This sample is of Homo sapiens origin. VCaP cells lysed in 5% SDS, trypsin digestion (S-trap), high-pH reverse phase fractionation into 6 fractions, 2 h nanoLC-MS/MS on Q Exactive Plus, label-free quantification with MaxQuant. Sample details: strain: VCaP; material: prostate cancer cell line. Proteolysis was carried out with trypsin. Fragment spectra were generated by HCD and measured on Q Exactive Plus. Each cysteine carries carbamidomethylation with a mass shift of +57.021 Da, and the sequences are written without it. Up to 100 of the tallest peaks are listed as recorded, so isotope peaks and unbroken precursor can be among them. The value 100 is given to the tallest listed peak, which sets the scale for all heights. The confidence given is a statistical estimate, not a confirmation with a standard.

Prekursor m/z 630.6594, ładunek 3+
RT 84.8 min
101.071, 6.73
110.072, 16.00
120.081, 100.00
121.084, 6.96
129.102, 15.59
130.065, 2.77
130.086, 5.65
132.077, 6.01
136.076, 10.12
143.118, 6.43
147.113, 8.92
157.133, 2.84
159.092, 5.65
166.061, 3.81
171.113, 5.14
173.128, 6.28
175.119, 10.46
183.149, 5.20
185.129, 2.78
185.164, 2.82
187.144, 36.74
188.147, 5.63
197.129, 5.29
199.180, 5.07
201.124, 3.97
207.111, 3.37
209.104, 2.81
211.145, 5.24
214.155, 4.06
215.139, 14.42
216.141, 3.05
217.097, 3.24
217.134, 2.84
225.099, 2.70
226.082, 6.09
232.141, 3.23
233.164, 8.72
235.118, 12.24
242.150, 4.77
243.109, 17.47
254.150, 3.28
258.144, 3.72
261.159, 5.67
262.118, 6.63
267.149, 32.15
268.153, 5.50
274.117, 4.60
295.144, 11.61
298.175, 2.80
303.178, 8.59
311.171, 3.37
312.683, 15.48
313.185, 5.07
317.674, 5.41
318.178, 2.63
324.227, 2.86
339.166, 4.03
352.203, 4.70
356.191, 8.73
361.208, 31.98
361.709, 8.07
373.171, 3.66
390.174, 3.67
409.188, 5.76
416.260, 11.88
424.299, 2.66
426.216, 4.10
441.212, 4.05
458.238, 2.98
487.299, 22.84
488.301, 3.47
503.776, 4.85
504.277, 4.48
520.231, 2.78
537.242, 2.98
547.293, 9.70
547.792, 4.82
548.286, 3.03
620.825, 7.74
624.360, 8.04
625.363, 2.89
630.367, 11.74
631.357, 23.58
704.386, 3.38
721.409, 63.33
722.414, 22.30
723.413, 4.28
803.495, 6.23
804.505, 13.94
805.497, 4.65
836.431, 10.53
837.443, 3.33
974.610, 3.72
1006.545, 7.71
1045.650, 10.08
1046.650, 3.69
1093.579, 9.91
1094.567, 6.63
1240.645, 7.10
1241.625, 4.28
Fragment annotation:
* 101.071 = immonium Q
* 110.072 = immonium H
* 120.081 = immonium F
* 121.084 = immonium F M+1
* 143.118 = internal GL-CO
* 157.133 = internal AL-CO
* 171.113 = internal GL
* 175.119 = y(1)
* 185.129 = internal AL
* 209.104 = internal HA
* 214.155 = internal QL-CO
* 232.141 = y(2)
* 233.164 = internal LF-CO
* 235.118 = internal PH
* 242.150 = internal QL
* 243.109 = internal NQ
* 258.144 = internal SGL
* 261.159 = internal LF
* 262.118 = internal FN
* 267.149 = a(2)
* 268.153 = a(2) M+1
* 295.144 = b(2)
* 303.178 = y(3)
* 312.683 = y(6) 2+
* 313.185 = internal ALAG
* 356.191 = internal NQL
* 361.208 = y(7) 2+
* 361.709 = y(7) 2+ M+1
* 373.171 = internal SGLD
* 409.188 = b(3)
* 416.260 = y(4)
* 487.299 = y(5)
* 488.301 = y(5) M+1
* 503.776 = y(10) 2+
* 504.277 = y(10) 2+ M+1
* 537.242 = b(4)
* 547.293 = y(11) 2+
* 547.792 = y(11) 2+ M+1
* 620.825 = y(12) 2+
* 624.360 = y(6)
* 625.363 = y(6) M+1
* 704.386 = y(7)-NH3
* 721.409 = y(7)
* 722.414 = y(7) M+1
* 723.413 = y(7) M+2
* 836.431 = y(8)
* 1006.545 = y(10)
* 1093.579 = y(11)
* 1240.645 = y(12)
Suggested sequence: FFNQLFSGLDPHALAGR
Match probability: 0.99
Competing matches: none close
Modified residues: none | Precursor error: -1.1 ppm | Cleavages seen: 14 of 16 | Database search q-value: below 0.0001 | From protein: Cysteine sulfinic acid decarboxylase (CSAD, Q9Y600) | Observed mass: 1888.956 Da | Order not shown by the fragments: G8-L9